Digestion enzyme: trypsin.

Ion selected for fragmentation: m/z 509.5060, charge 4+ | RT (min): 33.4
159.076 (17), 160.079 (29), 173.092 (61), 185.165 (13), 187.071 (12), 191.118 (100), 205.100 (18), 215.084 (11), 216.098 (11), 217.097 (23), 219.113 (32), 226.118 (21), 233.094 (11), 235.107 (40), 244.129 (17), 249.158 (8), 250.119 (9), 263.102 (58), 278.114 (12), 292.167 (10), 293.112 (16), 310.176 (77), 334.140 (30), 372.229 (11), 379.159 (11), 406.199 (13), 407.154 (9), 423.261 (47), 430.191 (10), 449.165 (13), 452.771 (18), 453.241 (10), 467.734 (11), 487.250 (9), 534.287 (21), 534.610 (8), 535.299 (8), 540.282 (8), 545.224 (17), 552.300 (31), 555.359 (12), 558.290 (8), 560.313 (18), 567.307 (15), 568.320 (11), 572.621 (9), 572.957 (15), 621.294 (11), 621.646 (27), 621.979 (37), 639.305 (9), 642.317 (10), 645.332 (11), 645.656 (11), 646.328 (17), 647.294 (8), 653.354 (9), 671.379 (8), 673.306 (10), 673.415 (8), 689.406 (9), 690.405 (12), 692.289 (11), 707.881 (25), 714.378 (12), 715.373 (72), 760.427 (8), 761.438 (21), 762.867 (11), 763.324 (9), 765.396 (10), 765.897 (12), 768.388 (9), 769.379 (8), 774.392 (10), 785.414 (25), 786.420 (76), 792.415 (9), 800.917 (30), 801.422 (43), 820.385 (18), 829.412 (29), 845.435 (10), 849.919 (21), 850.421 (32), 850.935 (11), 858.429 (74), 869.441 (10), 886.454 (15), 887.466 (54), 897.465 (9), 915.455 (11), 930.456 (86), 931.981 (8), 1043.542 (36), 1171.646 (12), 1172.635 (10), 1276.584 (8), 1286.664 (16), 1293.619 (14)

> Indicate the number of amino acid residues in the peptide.
17 residues.

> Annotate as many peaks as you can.
y2 310.176
y3 423.261
y4 552.300
y5 715.373
y6 829.412
y7 930.456
y8 1043.542
y9 1171.646
y10 1286.664
y11(2+) 707.881
y12(2+) 765.396
y13(2+) 800.917
y13(3+) 534.287
y14(2+) 858.429
y14(3+) 572.621
y15(3+) 621.646
y16(3+) 645.332
b2 173.092
y6-18(2+) 406.199
y14-17(2+) 849.919
a3 292.167
int AFD 334.140
int TNY 379.159
int NYE 407.154
int DADK 430.191
int FDAD 449.165
int DKDK 487.250
y14(3+) isotope 572.957
y15(3+) isotope 621.979
y12(2+) isotope 765.897
y13(2+) isotope 801.422
y14-17(2+) isotope 850.421

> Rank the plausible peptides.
{"TAFDADKDKITNYELYK": "secure"}

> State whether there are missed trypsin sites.
2 missed: after K7 and K9.

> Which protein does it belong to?
Protein EMP47 (EMP47, P43555), residues 290 to 306.

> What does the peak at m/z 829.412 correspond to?
The ion y6 accounts for m/z 829.412: the last 6 residues (NYELYK), charge 1+.